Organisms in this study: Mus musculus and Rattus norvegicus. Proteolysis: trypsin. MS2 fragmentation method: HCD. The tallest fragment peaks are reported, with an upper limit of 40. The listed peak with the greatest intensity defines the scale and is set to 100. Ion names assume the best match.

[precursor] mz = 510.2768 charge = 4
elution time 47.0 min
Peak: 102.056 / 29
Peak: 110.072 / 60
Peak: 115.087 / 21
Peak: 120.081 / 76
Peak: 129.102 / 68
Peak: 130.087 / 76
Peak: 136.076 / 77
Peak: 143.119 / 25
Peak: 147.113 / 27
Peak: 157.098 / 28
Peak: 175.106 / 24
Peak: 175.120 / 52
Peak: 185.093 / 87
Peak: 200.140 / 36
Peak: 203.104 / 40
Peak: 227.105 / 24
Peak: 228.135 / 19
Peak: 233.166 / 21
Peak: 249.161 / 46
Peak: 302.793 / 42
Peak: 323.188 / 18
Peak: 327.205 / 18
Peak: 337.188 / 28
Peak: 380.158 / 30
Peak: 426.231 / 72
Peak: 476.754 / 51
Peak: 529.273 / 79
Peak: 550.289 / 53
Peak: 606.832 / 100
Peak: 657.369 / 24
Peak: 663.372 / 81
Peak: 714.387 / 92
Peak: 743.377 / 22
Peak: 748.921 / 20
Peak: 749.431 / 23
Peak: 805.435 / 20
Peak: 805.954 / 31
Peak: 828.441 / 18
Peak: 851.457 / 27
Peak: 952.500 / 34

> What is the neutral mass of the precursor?
2037.078 Da, obtained as 4 × (m/z − 1.00728).

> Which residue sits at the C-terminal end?
R, arginine.

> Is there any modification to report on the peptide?
Nope.

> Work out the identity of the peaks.
175.120 (y1+), 529.273 (y4+), 657.369 (y5+), 714.387 (y6+), 851.457 (y7+), 426.231 (y7++), 952.500 (y8+), 476.754 (y8++), 550.289 (y9++), 606.832 (y10++), 663.372 (y11++), 203.104 (b2+), 185.093 (b2-H2O+), 175.106 (a2+), 227.105 (EP internal), 102.056 (imm E), 110.072 (imm H), 120.081 (imm F)

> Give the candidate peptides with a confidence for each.
TTEPNGLILFTHGKPQER (0.99)

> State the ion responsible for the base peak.
Assignment for m/z 606.832: y10++, i.e. the last 10 residues (LFTHGKPQER), charge 2+.

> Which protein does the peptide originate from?
Neurexin-3 (Nrxn3, Q6P9K9, Mus musculus), residues 477 to 494 (other genes whose proteins hold it: 3).

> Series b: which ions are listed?
b2.

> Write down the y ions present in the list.
y1, y4, y5, y6, y7, y8, y9, y10 and y11.